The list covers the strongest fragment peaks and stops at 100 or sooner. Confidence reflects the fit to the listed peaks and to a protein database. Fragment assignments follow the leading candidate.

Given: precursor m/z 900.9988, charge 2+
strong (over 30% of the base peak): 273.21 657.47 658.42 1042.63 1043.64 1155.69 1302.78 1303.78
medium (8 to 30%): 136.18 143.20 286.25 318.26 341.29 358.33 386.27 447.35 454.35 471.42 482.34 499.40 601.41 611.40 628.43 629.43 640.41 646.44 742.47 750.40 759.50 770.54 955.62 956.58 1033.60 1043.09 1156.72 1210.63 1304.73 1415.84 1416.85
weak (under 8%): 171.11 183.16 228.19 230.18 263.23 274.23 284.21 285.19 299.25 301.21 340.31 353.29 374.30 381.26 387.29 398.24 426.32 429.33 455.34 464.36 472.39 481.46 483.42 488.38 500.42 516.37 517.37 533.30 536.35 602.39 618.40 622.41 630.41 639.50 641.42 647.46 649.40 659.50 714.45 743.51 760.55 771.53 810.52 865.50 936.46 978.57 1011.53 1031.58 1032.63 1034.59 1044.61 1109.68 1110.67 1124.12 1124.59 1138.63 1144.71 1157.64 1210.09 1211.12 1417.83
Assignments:
318.26 y3
447.35 y4
657.47 y6
770.54 y7
955.62 y9
1042.63 y10
1155.69 y11
1302.78 y12
1415.84 y13
273.21 b3
386.27 b4
499.40 b5
646.44 b6
759.50 b7
1031.58 b10
1144.71 b11
301.21 y3-NH3
429.33 y4-H2O
639.50 y6-H2O
640.41 y6-NH3
1138.63 y11-NH3
481.46 b5-H2O
482.34 b5-NH3
628.43 b6-H2O
629.43 b6-NH3
742.47 b7-NH3
358.33 a4
471.42 a5
618.40 a6
387.29 b4 iso1
483.42 b5-NH3 iso1
500.42 b5 iso1
630.41 b6-NH3 iso1
641.42 y6-NH3 iso1
647.46 b6 iso1
658.42 y6 iso1
743.51 b7-NH3 iso1
760.55 b7 iso1
771.53 y7 iso1
956.58 y9 iso1
1156.72 y11 iso1
1416.85 y13 iso1
Putative peptide: TGNLLFISGQIPLENGK (99%)
PTMs: none; Formula: C81H133N21O25; Mass error: +2.7 ppm; Matched intensity: 60%; Bond coverage: 10 of 16; Observed mass: 1799.983 Da; Order taken from the database: T1-N3, G9-Q10, P12-L13, N15-K17

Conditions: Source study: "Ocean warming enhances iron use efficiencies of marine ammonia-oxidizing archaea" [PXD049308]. The origin of the sample is Nitrosopumilus maritimus SCM1. The digestion used trypsin. Data were collected on Orbitrap Fusion. The fragment scans are low resolution (about ±0.5 m/z).